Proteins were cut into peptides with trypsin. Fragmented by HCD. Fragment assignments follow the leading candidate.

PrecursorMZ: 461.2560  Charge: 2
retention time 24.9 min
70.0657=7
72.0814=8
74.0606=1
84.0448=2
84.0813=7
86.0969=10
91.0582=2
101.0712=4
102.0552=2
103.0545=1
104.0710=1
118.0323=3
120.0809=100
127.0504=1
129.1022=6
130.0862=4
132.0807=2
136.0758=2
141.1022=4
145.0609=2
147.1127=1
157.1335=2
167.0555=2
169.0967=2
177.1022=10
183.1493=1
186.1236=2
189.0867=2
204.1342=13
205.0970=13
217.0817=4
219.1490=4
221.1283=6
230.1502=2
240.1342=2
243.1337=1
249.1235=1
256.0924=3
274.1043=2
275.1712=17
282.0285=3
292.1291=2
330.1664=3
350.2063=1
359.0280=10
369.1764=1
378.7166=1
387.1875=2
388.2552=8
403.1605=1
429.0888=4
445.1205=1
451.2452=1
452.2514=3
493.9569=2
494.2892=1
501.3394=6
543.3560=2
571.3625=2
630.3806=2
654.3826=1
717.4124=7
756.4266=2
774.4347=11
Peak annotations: none
Likeliest peptide: no reliable match
Neutral mass: 920.497 Da